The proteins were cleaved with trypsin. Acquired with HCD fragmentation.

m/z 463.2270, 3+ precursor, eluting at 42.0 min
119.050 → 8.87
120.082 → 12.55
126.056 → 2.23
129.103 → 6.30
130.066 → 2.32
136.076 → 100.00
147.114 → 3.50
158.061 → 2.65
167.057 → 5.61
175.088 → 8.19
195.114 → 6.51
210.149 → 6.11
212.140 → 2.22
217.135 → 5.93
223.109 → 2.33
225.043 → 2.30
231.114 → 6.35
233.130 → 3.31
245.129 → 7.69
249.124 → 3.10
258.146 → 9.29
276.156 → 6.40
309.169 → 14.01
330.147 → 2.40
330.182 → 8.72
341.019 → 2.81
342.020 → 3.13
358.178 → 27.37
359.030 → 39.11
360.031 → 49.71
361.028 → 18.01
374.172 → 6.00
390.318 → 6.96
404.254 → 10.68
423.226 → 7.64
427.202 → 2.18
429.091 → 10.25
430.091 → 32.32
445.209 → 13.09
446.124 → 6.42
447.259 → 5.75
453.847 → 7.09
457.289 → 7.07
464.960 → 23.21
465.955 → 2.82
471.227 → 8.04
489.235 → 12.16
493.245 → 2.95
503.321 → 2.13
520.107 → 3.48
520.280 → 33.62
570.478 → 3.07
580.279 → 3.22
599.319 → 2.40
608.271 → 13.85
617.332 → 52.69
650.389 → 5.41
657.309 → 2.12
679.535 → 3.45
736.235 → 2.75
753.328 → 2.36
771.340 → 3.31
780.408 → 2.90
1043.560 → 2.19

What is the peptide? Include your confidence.
YSPPYYPPFEK (almost certain)

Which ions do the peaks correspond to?
y1+ 147.114, y2+ 276.156, y3+ 423.226, y4+ 520.280, y5+ 617.332, y5++ 309.169, y6+ 780.408, b4+ 445.209, b5+ 608.271, b6+ 771.340, y1-H2O+ 129.103, y2-H2O+ 258.146, y2-NH3++ 130.066, y5-H2O+ 599.319, b3-H2O+ 330.147, b4-H2O+ 427.202, b6-H2O+ 753.328, a2+ 223.109, a5+ 580.279, internal-PP 195.114, internal-PF-CO 217.135, internal-PF 245.129, internal-PPY 358.178, internal-PFE 374.172, internal-PPFE 471.227, immonium F 120.082, immonium Y 136.076

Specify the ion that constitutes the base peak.
m/z 136.076 is assigned as immonium Y, that is, the immonium ion of tyrosine.

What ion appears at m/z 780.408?
The peak at m/z 780.408 is assigned to y6+, which represents the last 6 residues (YPPFEK), charge 1+.

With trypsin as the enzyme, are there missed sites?
It has none.